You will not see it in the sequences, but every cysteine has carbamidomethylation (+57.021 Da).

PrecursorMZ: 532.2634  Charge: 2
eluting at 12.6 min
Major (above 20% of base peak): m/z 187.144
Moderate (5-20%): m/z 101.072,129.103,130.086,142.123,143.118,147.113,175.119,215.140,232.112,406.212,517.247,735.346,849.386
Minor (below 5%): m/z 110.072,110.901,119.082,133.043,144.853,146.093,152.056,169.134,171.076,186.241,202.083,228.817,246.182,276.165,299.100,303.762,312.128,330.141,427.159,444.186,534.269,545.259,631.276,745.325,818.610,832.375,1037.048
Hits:
1. TINSNQCVK: 99%
Modified residues: only the fixed ones
Theoretical neutral mass: 1062.5128 Da
Precursor error: -0.5 ppm
Backbone bonds with an ion: 6 of 8
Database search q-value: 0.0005
Source protein: Large ribosomal subunit protein uL6 (RpL9, P50882)
Order taken from the database: T1-I2, S4-N5
Fragment annotation: immonium Q 101.072, y1-H2O 129.103, y1-NH3 130.086, immonium C(cam) 133.043, y1 147.113, a2 187.144, internal-NS 202.083, b2 215.140, y2 246.182, internal-SNQ-H2O 312.128, internal-SNQ 330.141, y3 406.212, internal-NSNQ 444.186, y4-NH3 517.247, y4 534.269, y6 735.346, y7 849.386

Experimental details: Taxon: Drosophila melanogaster. Pull-down of protein complexes from Drosophila adult head lysates with GFP-Trap agarose or GST antibody plus Protein A/G agarose; trypsin digestion; LC-MS/MS on Q Exactive; searched against UniProt Drosophila proteins. Sample details: extract: affinity pull-down. Digestion was done with trypsin. Peptides were fragmented with HCD and the spectra were recorded on Q Exactive.